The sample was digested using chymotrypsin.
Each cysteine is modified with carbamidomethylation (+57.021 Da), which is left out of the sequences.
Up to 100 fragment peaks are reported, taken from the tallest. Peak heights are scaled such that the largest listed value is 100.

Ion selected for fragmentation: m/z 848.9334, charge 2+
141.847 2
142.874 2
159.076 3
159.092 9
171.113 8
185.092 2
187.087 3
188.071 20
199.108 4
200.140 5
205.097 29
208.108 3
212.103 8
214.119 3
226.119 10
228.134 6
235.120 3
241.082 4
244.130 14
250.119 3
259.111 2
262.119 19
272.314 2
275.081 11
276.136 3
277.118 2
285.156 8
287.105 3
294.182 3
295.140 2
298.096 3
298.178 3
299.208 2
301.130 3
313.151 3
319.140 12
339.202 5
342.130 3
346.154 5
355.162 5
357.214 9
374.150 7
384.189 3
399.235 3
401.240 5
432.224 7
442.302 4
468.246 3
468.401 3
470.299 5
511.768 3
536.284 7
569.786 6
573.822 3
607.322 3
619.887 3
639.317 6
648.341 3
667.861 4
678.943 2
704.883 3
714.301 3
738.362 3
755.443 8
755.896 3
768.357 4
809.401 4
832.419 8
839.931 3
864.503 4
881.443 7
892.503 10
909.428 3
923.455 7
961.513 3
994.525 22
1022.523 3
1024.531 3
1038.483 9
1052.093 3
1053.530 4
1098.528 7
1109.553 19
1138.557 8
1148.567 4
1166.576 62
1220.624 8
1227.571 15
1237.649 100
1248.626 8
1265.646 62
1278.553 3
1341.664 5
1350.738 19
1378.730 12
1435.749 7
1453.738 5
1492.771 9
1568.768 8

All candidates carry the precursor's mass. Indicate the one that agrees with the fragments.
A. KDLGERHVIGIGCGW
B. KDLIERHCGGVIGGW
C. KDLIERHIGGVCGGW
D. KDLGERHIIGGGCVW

KDLIERHCGGVIGGW, choice B. Compare the matched b and y ions: 8 for A, 19 for B, 15 for C and 6 for D.

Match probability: 0.99
Ion assignments:
* 159.092 = Imm-W
* 171.113 = IG internal
* 187.087 = y(1)-H2O
* 205.097 = y(1)
* 214.119 = GGV internal
* 226.119 = b(2)-H2O
* 228.134 = IGG internal
* 244.130 = b(2)
* 262.119 = y(2)
* 275.081 = CGG internal
* 298.096 = HC internal
* 301.130 = y(3)-H2O
* 319.140 = y(3)
* 339.202 = b(3)-H2O
* 357.214 = b(3)
* 374.150 = CGGV internal
* 399.235 = IER internal
* 432.224 = y(4)
* 442.302 = a(4)
* 470.299 = b(4)
* 755.443 = b(6)
* 839.931 = precursor-H2O++
* 864.503 = a(7)
* 892.503 = b(7)
* 1098.528 = y(10)
* 1109.553 = b(9)
* 1148.567 = b(10)-H2O
* 1166.576 = b(10)
* 1227.571 = y(11)
* 1237.649 = a(11)
* 1248.626 = b(11)-NH3
* 1265.646 = b(11)
* 1350.738 = a(12)
* 1378.730 = b(12)
* 1435.749 = b(13)
* 1453.738 = y(13)
* 1492.771 = b(14)
* 1568.768 = y(14)